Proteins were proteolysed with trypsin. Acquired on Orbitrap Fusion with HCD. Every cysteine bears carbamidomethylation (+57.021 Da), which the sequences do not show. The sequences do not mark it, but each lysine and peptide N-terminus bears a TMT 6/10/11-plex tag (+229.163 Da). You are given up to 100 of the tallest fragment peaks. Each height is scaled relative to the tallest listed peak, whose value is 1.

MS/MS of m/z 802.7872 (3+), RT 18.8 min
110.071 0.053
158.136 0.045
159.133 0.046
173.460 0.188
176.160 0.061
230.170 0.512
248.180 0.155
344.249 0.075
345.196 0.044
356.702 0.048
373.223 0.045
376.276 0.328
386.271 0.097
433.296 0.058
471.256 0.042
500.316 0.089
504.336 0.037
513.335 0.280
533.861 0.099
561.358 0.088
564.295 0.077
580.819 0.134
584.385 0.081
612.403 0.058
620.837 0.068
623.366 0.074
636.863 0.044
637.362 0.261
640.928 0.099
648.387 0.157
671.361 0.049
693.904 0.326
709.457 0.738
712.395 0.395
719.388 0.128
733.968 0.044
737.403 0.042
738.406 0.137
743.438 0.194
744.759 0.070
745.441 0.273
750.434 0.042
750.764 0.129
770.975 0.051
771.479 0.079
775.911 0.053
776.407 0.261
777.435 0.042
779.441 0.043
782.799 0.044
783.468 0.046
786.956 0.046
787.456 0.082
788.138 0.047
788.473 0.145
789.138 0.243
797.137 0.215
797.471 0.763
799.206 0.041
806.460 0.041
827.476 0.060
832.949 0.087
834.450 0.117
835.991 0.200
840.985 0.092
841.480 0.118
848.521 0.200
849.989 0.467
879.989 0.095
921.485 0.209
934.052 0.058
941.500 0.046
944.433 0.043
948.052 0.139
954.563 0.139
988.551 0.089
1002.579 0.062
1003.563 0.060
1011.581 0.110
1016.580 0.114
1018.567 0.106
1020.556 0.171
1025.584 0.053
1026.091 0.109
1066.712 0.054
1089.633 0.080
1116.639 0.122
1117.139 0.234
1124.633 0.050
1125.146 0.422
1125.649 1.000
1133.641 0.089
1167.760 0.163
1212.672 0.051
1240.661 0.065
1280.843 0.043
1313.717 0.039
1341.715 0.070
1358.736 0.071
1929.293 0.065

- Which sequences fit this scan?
  DEKNQSIIVSGESGAGK [confident, 99%]

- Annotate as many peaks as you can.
  230.17 whole tag
376.28 y1
693.90 b8++
637.36 b7++
921.49 y8
743.44 b9++
1020.56 y9
648.39 y5
580.82 b6++
834.45 y7
879.99 b12++
1133.64 y10
561.36 y4
787.46 b10++ isotope
433.30 y2
786.96 b10++
345.20 b1
777.44 y6
806.46 b11-H2O++
504.34 y3

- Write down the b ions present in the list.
  b1, b6, b7, b8, b9, b10 and b12.

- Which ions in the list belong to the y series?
  y1, y2, y3, y4, y5, y6, y7, y8, y9 and y10.

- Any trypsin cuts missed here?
  1 missed, following K3.